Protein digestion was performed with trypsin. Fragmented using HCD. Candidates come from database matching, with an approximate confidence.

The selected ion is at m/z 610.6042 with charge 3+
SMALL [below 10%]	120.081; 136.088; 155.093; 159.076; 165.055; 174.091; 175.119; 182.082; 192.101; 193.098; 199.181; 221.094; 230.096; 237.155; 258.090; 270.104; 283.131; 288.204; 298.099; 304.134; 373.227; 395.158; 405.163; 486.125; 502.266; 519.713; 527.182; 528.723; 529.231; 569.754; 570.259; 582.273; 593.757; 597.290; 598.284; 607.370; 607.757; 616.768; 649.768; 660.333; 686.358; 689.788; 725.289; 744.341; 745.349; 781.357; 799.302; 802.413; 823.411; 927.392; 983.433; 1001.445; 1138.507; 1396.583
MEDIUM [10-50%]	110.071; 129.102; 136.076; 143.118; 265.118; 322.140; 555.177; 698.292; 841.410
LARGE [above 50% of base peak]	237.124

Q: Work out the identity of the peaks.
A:
182.082 y1
283.131 y2
597.290 y5
841.410 y7
1001.445 y8
1138.507 y9
569.754 y9²⁺
649.768 y10²⁺
698.292 y11²⁺
265.118 b2
322.140 b3
823.411 y7-H2O
983.433 y8-H2O
689.788 y11-NH3²⁺
304.134 b3-H2O
237.124 a2
159.076 int GT
193.098 int YG-CO
221.094 int YG
230.096 int PC[Carbamidomethyl]-CO
258.090 int PC[Carbamidomethyl]
270.104 int C[Carbamidomethyl]H-CO
298.099 int C[Carbamidomethyl]H
373.227 int PFK
502.266 int PFKE
660.333 int PFKEGT
799.302 int PC[Carbamidomethyl]HC[Carbamidomethyl]PF
110.071 immonium H
120.081 immonium F
136.076 immonium Y
570.259 y9²⁺ M+1

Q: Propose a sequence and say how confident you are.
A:
1. TYGLPC[Carbamidomethyl]HC[Carbamidomethyl]PFKEGTY: 0.99

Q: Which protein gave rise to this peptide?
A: Ganglioside GM2 activator (GM2A, P17900), residues 131 to 145.

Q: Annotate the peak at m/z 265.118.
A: The peak at m/z 265.118 belongs to b2, i.e. the first 2 residues (TY), charge 1+.

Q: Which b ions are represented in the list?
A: b2 and b3.